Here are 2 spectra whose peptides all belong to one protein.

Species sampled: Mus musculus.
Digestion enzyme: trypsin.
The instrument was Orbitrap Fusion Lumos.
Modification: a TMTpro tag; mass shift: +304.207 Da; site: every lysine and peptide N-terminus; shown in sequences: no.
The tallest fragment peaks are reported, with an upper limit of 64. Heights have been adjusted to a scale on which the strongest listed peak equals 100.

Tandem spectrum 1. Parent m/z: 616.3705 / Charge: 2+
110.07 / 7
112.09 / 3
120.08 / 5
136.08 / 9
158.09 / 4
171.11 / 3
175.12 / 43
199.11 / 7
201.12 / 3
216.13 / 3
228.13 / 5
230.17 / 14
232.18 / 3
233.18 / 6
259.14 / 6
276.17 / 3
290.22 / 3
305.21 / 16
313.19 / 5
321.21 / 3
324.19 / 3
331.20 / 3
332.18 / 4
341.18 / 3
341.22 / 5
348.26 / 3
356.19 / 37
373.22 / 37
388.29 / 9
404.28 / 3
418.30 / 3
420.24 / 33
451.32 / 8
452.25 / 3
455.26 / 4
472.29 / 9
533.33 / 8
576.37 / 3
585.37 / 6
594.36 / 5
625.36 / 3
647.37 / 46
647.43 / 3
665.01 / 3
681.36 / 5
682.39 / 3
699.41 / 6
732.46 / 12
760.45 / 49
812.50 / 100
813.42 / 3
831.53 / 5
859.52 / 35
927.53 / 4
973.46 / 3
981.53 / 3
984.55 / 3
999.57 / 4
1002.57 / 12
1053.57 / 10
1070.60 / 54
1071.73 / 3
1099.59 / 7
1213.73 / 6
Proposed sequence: DINLVPTR, probability 99%
Fragment ions: 112.09 R-NH3 immonium; 158.09 y(1)-NH3; 171.11 PT-CO internal; 175.12 y(1); 199.11 PT internal; 228.13 y(4)-NH3²⁺; 259.14 y(2)-NH3; 276.17 y(2); 305.21 whole tag; 341.22 INL internal; 356.19 y(3)-NH3; 373.22 y(3); 420.24 b(1); 455.26 y(4)-NH3; 472.29 y(4); 533.33 b(2); 585.37 y(5); 647.37 b(3); 682.39 y(6)-NH3; 699.41 y(6); 732.46 a(4); 760.45 b(4); 812.50 y(7); 831.53 a(5); 859.52 b(5)

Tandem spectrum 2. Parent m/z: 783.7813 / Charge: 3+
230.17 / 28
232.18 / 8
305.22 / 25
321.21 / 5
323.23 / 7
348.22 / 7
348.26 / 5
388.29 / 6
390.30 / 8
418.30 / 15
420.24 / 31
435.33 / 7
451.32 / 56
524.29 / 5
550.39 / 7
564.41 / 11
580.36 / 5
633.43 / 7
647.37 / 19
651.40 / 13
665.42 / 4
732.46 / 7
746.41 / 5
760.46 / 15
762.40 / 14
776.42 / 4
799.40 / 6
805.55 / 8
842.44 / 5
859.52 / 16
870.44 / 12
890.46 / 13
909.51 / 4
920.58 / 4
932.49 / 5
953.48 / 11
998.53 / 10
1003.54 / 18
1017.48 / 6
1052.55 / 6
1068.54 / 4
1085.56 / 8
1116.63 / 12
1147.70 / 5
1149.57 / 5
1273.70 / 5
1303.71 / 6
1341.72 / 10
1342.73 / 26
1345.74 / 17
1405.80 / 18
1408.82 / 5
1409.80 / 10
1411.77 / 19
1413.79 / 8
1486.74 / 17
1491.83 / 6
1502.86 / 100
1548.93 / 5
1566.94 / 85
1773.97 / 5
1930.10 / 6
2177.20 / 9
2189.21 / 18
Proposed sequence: DINLVPTRQEVEAEK, probability 99%
Fragment ions: 305.22 whole tag; 420.24 b(1); 451.32 y(1); 580.36 y(2); 647.37 b(3); 651.40 y(3); 732.46 a(4); 760.46 b(4); 859.52 b(5); 1930.10 y(14)

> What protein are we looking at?
Pleckstrin homology domain-containing family A member 6 (Plekha6, Q7TQG1).

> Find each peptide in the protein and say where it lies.
DINLVPTR (871-878), DINLVPTRQEVEAEK (871-885).

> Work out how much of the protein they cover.
That is 15 of 1173 residues, so 1%.